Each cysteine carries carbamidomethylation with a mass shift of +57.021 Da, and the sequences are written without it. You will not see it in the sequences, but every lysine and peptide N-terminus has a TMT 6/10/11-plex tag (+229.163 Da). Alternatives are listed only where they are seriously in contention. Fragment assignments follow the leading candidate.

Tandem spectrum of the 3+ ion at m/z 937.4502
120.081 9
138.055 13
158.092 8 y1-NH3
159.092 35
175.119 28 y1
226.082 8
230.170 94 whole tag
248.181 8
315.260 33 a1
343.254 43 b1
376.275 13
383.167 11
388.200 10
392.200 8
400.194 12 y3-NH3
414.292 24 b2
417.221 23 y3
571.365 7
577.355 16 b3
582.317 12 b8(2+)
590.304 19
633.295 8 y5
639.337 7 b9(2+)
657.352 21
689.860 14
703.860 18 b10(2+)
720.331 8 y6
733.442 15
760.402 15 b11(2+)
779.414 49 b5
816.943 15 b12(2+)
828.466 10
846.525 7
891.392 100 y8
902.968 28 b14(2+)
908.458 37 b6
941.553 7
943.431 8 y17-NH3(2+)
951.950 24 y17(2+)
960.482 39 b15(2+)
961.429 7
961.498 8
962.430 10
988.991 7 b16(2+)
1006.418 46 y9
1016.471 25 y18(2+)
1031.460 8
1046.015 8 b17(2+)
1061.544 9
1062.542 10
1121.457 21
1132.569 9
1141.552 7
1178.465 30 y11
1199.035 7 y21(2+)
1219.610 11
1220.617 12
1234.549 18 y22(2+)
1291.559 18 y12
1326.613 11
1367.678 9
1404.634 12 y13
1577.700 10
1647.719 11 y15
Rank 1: IAYSDEVRNELLGDDGNSSENQR
Chance of being right: 0.99
Modifications: only the fixed ones; Formula: C112[13C]4H185N34[15N]O46; Calculated monoisotopic mass: 2809.3317 Da; Share of listed intensity explained: 70%; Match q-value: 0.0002; Organism: Homo sapiens; Observed mass: 2809.329 Da

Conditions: The sample comes from Homo sapiens. Experimental condition: material: lung tissue; clinical group: never-smoker lung adenocarcinoma without EGFR or ALK alteration; extract: tryptic peptides, high-pH reversed-phase fraction, global proteome; fraction: 19. For digestion, trypsin was used. Data were collected with HCD fragmentation on Q Exactive.